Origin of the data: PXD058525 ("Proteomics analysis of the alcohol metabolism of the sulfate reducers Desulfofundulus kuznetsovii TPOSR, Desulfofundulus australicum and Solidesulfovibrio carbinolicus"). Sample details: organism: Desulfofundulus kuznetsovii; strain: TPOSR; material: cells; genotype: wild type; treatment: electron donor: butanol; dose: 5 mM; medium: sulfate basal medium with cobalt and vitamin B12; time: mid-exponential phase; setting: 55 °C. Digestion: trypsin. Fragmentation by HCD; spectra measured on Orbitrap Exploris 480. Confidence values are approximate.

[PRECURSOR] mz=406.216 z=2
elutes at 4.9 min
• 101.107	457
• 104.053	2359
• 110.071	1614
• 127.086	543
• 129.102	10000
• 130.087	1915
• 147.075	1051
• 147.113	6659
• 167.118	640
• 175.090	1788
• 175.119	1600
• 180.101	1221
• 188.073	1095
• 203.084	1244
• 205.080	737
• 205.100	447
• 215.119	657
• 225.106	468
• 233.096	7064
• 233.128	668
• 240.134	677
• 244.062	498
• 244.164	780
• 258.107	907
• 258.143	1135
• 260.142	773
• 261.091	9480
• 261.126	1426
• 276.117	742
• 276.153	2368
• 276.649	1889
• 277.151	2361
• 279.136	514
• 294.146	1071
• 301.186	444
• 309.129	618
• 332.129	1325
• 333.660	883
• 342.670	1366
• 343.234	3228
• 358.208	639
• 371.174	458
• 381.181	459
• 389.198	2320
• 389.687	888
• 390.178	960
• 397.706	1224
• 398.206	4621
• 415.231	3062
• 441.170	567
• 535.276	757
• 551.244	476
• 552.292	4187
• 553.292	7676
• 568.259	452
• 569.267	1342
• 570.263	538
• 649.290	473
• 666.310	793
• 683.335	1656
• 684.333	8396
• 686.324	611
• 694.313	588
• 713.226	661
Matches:
* KMHGGGPK - 99%
Mods: none
Formula: C34H58N12O9S
Calculated mass: 810.4170 Da
Intensity explained: 38%
Backbone bonds with an ion: 7 of 7
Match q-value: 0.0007
Observed mass: 810.417 Da
Cleavage: one end was not made by the enzyme
Order not fixed by the main ion series: none
Explained peaks:
y1-H2O+: 129.102
y1+: 147.113
y5-NH3+: 398.206
y6+: 552.292
y5+: 415.231
imm. M: 104.053
y1-NH3+: 130.087
y6++: 276.649
y7+: 683.335
imm. H: 110.071
p-NH3++: 397.706
y7-NH3++: 333.660
y7-NH3+: 666.310
y2+: 244.164
b2+: 260.142
y4+: 358.208
int HGGG: 309.129
b6-NH3+: 551.244
a1+: 101.107
b6+: 568.259
y3+: 301.186